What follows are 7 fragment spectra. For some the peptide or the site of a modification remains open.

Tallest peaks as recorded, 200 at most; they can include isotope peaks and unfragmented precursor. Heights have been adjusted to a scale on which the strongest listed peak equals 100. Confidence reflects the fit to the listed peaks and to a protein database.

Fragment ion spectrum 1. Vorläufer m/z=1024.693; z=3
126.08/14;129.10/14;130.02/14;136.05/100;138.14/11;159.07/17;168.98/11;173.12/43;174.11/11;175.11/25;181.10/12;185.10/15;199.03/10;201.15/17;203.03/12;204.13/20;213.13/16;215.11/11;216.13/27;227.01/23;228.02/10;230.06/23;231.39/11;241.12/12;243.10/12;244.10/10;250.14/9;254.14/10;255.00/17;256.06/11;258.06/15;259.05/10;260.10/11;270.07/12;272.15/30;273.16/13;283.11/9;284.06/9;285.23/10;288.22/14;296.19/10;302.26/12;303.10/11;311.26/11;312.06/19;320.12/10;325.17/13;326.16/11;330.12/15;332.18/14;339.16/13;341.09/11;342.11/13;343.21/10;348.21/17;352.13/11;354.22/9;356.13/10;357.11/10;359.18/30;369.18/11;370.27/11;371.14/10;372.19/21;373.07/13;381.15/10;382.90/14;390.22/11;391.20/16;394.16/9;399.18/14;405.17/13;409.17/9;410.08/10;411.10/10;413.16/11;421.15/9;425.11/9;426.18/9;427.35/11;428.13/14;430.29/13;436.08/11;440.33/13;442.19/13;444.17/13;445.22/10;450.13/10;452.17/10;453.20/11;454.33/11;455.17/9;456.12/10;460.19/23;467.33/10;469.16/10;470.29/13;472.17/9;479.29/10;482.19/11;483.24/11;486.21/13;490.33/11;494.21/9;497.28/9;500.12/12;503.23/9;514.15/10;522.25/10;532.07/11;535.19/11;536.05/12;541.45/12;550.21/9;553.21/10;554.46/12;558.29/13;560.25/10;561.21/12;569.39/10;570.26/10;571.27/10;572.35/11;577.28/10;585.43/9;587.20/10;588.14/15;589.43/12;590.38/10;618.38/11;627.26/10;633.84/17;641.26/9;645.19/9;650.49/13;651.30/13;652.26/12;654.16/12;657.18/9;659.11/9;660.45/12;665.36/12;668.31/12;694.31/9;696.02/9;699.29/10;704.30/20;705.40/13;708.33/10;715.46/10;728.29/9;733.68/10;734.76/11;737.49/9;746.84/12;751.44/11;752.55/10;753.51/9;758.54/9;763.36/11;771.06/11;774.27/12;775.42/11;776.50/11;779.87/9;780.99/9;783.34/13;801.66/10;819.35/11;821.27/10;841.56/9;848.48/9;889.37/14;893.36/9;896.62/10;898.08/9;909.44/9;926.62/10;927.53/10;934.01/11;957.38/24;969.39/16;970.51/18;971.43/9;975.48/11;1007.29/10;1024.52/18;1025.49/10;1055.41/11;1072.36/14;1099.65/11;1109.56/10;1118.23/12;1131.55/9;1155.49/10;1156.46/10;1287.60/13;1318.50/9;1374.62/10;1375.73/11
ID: unknown

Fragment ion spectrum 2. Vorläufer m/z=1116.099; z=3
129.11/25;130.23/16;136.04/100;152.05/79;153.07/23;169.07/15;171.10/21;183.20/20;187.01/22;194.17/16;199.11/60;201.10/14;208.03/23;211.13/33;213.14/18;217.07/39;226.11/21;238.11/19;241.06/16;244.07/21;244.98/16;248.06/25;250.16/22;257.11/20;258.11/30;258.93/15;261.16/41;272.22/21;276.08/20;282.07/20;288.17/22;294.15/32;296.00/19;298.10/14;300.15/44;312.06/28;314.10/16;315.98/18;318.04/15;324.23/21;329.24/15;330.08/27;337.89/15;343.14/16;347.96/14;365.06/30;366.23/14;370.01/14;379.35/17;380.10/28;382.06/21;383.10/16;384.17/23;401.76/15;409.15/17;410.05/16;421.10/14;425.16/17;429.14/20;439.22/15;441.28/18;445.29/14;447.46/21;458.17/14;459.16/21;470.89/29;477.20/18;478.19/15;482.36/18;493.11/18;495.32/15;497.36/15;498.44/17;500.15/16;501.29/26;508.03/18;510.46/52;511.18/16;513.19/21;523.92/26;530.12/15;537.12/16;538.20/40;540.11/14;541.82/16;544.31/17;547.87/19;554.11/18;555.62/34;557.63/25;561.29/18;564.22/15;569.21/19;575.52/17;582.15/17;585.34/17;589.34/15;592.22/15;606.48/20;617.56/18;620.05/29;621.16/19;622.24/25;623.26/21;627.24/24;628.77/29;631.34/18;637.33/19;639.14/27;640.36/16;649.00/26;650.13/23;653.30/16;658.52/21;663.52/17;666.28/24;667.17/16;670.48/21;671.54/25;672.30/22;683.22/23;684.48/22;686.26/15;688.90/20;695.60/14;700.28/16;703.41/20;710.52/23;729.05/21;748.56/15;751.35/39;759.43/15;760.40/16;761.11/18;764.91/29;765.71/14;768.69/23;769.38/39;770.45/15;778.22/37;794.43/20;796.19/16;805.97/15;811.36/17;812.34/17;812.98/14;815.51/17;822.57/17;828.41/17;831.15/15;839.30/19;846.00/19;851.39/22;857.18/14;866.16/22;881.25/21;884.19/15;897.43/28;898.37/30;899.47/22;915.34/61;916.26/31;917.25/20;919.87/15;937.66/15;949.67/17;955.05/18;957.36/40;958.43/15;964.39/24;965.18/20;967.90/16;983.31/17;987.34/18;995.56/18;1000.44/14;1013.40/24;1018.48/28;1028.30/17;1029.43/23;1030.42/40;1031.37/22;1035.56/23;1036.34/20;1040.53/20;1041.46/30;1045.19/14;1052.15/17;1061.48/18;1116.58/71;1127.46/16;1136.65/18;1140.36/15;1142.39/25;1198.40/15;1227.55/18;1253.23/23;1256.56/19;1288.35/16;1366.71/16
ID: no confident match

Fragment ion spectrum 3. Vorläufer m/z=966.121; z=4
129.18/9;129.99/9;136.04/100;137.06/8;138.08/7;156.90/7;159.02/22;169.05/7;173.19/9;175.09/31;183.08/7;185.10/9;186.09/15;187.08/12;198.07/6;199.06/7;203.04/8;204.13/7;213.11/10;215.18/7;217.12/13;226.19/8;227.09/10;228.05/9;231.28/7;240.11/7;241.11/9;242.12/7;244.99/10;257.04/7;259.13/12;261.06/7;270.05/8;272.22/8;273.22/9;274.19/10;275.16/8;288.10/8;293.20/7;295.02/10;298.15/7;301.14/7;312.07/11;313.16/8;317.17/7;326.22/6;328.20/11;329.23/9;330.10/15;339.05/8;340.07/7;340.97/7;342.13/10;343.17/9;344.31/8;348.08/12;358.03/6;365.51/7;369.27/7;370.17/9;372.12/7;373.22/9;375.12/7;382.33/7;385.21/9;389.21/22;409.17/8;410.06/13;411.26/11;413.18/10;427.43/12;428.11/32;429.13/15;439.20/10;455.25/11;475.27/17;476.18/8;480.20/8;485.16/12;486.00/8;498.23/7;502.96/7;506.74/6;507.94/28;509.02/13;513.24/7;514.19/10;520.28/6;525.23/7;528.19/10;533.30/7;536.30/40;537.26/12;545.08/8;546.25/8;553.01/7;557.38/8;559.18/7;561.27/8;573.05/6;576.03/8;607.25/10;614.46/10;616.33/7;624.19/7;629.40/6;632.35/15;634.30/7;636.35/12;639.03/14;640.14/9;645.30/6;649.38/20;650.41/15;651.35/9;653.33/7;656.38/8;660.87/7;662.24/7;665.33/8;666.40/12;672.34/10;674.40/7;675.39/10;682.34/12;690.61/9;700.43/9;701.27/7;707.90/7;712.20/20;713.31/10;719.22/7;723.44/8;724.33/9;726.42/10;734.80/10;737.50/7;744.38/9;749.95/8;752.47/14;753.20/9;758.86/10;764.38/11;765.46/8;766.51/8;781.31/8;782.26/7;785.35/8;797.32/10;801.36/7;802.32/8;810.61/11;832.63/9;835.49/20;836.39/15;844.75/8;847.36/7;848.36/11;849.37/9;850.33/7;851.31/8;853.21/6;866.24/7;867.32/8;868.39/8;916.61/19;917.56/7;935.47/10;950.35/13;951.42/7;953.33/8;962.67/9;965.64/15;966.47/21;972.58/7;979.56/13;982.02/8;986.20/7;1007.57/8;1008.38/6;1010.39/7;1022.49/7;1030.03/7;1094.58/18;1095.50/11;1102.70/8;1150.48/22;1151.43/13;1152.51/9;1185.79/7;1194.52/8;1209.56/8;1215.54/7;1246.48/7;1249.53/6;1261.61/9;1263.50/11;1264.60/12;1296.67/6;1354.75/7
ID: unknown

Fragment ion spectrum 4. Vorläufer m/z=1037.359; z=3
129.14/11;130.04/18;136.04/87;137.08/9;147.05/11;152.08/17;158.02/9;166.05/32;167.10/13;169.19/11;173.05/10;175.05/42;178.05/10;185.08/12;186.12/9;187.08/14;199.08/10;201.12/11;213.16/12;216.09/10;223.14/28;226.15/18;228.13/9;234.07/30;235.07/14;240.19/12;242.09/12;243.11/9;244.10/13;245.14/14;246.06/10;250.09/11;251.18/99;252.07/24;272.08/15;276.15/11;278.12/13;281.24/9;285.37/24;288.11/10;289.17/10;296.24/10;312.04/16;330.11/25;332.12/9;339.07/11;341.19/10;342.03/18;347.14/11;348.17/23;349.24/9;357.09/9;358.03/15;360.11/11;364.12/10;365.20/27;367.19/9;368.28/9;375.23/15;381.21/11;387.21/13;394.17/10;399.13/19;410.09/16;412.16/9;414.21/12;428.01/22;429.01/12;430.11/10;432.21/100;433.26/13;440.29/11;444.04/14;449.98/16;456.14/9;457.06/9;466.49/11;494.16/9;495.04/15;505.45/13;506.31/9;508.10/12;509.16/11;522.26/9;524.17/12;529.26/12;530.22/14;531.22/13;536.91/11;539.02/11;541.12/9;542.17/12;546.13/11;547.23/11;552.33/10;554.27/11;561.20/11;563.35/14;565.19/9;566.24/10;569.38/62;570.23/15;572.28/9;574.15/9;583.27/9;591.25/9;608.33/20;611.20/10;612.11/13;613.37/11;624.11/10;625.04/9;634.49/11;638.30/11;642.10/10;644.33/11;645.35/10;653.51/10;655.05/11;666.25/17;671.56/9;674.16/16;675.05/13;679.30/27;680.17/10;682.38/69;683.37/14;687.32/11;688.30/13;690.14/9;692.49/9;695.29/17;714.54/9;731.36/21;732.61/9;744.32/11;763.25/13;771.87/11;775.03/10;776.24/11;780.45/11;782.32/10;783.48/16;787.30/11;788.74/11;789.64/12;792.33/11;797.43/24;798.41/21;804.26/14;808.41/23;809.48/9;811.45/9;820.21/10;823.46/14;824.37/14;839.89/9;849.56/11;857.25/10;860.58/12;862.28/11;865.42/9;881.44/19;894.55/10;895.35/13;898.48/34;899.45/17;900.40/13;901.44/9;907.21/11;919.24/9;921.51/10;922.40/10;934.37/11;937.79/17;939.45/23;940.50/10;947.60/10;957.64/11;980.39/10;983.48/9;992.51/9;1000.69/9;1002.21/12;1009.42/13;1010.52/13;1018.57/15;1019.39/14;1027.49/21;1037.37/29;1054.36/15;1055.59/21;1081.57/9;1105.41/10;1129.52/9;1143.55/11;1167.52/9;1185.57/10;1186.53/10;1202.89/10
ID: none found

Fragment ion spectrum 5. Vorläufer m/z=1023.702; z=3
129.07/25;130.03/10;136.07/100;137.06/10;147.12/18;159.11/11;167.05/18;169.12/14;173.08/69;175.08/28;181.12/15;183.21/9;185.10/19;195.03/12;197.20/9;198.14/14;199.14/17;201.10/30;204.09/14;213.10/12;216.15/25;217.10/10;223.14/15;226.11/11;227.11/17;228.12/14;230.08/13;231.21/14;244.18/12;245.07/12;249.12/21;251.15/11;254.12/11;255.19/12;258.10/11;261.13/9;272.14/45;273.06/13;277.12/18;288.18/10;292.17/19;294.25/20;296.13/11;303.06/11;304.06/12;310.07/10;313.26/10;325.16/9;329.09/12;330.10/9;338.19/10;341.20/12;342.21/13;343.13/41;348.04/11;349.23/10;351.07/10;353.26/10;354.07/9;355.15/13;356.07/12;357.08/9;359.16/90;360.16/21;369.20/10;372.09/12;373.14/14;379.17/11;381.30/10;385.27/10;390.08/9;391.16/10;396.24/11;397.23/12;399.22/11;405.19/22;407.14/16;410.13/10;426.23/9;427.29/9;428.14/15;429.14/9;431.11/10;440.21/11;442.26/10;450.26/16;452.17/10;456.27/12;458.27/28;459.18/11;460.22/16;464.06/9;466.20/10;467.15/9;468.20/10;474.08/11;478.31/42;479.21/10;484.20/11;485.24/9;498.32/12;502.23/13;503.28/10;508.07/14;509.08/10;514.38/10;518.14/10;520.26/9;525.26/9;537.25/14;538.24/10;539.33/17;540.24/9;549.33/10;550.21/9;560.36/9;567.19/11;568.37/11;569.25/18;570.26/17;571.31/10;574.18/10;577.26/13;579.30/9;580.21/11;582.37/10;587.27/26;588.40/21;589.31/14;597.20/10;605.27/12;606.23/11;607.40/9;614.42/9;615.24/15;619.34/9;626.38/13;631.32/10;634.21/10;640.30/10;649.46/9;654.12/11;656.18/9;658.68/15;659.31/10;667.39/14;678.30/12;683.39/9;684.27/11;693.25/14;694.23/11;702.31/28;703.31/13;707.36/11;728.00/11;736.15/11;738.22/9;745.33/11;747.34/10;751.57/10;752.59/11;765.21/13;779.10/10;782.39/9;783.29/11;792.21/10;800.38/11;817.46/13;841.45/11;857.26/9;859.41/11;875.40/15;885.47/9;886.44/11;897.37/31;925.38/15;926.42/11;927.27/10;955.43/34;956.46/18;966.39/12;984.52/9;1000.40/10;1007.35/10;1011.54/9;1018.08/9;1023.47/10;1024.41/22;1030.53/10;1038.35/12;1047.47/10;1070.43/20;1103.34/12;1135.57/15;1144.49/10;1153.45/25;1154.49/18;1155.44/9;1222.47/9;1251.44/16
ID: unidentified

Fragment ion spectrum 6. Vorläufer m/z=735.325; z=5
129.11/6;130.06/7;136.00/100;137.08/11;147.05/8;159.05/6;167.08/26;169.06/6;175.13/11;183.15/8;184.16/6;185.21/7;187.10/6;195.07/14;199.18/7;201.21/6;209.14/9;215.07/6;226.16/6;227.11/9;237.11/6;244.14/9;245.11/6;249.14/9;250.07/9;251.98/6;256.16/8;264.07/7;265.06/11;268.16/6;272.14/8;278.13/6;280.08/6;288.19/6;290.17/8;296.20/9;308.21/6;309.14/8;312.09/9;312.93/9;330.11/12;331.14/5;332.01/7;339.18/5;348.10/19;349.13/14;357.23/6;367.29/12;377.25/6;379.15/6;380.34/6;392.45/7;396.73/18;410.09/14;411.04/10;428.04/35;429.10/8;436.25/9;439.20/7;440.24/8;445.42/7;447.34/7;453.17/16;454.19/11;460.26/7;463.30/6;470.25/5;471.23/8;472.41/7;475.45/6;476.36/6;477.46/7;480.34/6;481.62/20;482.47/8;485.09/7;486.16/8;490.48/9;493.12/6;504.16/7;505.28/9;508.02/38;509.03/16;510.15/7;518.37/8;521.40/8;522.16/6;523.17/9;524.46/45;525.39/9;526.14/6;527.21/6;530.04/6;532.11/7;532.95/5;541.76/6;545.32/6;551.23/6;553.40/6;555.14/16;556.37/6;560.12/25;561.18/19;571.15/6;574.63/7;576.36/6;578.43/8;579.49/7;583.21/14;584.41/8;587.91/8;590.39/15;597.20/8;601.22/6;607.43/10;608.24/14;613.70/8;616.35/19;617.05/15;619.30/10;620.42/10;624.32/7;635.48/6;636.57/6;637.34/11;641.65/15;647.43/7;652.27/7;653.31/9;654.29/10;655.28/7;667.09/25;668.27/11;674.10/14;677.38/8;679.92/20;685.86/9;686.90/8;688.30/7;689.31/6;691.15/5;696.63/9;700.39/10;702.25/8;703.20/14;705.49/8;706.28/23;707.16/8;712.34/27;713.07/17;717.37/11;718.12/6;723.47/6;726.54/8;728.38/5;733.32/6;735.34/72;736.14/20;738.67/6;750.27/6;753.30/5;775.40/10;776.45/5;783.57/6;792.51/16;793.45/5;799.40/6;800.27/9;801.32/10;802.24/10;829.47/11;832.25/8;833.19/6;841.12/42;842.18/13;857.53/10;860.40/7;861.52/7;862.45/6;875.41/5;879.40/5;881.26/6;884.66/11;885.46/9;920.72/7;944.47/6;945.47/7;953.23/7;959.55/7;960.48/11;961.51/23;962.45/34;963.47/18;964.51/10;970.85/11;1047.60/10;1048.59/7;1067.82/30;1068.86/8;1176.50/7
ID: T(ph)PS(ph)PPEEPS(ph)PLPS(ph)PTASPNHTLAPASPAPVRPR
Probability: 25%
Alternatives: T(ph)PS(ph)PPEEPSPLPS(ph)PTAS(ph)PNHTLAPASPAPVRPR, 15%; T(ph)PS(ph)PPEEPS(ph)PLPSPTAS(ph)PNHTLAPASPAPVRPR, 15%; TPS(ph)PPEEPS(ph)PLPS(ph)PTAS(ph)PNHTLAPASPAPVRPR, 10%; anything else, 35%
Too few site-determining ions to place the modification firmly.
What each peak is (first sequence):
524.46 → y10^2
841.12 → y16^2
428.04 → y3 or b3-H2O
792.51 → y7
884.66 → y17^2
970.85 → y19^2
175.13 → y1
1047.60 → y10
800.27 → b7-H3PO4
624.32 → y5
1048.59 → y10 iso1
793.45 → y7 iso1

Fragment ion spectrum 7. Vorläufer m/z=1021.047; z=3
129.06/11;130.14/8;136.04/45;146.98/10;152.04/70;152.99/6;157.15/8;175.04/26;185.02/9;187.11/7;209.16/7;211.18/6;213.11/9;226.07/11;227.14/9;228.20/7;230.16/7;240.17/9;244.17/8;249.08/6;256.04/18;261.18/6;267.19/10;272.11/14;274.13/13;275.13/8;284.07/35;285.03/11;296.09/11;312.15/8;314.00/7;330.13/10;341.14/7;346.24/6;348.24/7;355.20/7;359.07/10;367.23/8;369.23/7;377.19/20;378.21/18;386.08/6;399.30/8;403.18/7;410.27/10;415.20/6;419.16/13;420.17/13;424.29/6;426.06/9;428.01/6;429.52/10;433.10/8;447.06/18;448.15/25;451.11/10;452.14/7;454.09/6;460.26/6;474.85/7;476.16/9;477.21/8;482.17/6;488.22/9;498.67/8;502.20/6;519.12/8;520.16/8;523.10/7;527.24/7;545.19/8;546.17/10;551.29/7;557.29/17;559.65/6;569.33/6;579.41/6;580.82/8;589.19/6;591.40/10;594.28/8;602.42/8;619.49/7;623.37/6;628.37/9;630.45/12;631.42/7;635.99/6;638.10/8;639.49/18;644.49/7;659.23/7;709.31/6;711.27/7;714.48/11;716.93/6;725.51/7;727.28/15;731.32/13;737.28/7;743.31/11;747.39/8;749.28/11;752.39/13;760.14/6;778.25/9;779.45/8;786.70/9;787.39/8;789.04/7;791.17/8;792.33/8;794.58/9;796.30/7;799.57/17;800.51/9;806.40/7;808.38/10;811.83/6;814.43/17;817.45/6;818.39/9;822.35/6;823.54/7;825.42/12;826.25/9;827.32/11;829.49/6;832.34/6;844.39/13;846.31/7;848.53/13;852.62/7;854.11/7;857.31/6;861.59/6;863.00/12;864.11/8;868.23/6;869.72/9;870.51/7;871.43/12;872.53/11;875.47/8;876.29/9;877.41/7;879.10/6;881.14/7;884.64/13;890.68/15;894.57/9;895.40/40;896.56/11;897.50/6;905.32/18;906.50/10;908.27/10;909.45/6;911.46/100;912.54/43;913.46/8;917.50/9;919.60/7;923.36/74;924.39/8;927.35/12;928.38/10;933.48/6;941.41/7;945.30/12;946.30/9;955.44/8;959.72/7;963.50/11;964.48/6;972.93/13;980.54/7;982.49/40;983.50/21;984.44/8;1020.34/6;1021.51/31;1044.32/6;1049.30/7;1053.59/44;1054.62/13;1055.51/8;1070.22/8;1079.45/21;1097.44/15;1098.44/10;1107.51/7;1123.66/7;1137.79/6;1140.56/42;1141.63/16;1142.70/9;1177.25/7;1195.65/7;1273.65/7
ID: SRDES(ph)ASETS(ph)T(ph)PS(ph)EHSAAPSPQVEVR
Probability: 40%
Alternatives: SRDESAS(ph)ETS(ph)T(ph)PS(ph)EHSAAPSPQVEVR, 15%; SRDES(ph)ASET(ph)ST(ph)PS(ph)EHSAAPSPQVEVR, 5%; SRDES(ph)AS(ph)ETST(ph)PS(ph)EHSAAPSPQVEVR, 5%; anything else, 35%
Too few site-determining ions to place the modification firmly.
What each peak is (first sequence):
911.46 → y8
1053.59 → y10
912.54 → y8 iso1
1140.56 → y11
982.49 → y9
175.04 → y1
983.50 → y9 iso1
639.49 → y12^2
814.43 → y7
1141.63 → y11 iso1
727.28 → y6
1054.62 → y10 iso1
274.13 → y2
226.07 → b2-H2O
359.07 → b3
488.22 → b4
638.10 → b5-NH3
244.17 → b2
341.14 → b3-H2O
403.18 → y3
502.20 → y4

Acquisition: The specimen is from Mus musculus. These spectra were measured on Orbitrap Fusion Lumos. Low-resolution MS/MS; allow 0.5 m/z on fragment masses.